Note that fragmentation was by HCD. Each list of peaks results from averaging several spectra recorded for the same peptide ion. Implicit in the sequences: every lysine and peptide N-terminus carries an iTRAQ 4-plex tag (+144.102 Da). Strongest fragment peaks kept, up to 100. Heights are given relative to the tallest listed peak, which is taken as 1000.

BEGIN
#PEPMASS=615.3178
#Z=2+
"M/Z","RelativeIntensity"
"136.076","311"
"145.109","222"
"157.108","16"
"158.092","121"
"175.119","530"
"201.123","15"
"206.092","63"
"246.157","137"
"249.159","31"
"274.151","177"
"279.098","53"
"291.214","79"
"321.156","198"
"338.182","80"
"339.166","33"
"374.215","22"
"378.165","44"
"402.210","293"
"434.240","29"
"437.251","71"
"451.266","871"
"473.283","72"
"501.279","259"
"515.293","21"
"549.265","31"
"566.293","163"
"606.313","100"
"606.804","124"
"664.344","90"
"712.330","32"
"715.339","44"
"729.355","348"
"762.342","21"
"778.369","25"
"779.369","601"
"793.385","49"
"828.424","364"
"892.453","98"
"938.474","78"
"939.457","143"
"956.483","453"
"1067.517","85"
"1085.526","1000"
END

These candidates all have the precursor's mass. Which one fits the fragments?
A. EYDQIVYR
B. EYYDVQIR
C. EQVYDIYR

Option C, EQVYDIYR. Looking at matched b and y ions, we get 7 for A, 3 for B and 13 for C.

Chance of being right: 0.99
Ions assigned:
immonium Y: 136.076
whole tag: 145.109
y1-H2O: 157.108
y1-NH3: 158.092
y1: 175.119
a1: 246.157
b1: 274.151
internal YD: 279.098
y2-NH3: 321.156
y2: 338.182
a2: 374.215
internal VYD: 378.165
b2: 402.210
y3-NH3: 434.240
y3: 451.266
a3: 473.283
b3: 501.279
y4-NH3: 549.265
y4: 566.293
precursor-H2O 2+: 606.313
precursor-NH3 2+: 606.804
b4: 664.344
y5-NH3: 712.330
y5: 729.355
b5-NH3: 762.342
b5: 779.369
y6: 828.424
b6: 892.453
y7-H2O: 938.474
y7-NH3: 939.457
y7: 956.483